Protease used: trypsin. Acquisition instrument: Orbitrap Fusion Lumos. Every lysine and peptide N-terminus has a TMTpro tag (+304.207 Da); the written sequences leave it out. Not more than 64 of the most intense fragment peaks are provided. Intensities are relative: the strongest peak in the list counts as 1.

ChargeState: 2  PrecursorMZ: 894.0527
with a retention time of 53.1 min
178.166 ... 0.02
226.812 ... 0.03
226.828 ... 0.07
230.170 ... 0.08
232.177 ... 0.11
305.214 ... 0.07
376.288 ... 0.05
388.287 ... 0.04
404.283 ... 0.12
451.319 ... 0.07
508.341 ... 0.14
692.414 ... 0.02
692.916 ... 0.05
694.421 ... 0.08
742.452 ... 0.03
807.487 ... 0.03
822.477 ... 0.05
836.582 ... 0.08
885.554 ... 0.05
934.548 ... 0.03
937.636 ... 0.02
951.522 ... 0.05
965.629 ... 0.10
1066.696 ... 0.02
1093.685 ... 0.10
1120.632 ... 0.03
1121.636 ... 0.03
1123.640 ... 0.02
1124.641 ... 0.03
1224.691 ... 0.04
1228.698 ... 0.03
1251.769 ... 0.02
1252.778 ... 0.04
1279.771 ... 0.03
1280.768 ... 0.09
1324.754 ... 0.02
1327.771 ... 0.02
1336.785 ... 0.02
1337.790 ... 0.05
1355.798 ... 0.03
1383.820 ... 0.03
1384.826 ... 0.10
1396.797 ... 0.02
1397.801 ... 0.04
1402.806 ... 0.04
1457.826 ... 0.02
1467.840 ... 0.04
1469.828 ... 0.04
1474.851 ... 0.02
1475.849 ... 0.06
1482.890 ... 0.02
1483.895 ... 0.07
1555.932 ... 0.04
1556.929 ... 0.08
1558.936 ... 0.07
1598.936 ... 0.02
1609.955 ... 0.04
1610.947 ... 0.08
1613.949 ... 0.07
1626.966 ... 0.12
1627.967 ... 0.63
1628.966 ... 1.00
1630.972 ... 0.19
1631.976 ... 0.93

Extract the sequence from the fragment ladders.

The precursor appears at m/z 894.0527 with charge 2+; its neutral mass is 1786.091 Da.

y series, C-terminal residue first, counted from water plus a proton (19.018):
y1 451.319: +432.301 = K(+304.21)
y2 508.341: +57.022 = G
y3 694.421: +186.080 = W
y4 822.477: +128.056 = Q
y5 951.522: +129.045 = E
y6 1383.820: +432.298 = K(+304.21)
Final y -> MH+: 403.28 = V with the terminal +304.21

Reading from the N-terminal end, the b series starts at a proton (1.007):
b1 404.283: +403.276 = V with the terminal +304.21
b2 836.582: +432.299 = K(+304.21)
b3 965.629: +129.047 = E
b4 1093.685: +128.056 = Q
b5 1279.771: +186.086 = W
b6 1336.785: +57.014 = G
From the final b ion to the whole peptide (MH+ minus water): 432.30 = K(+304.21)

We match the spectrum to VKEQWGK, calculated mass 1786.092 Da.

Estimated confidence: 99%
Ion assignments: y1 (451.319), y2 (508.341), y3 (694.421), y4 (822.477), y5 (951.522), y6 (1383.820), y6^2+ (692.414), b1 (404.283), b2 (836.582), b3 (965.629), b4 (1093.685), b5 (1279.771), b6 (1336.785), a1 (376.288), a3 (937.636), a5 (1251.769), intact tag (305.214)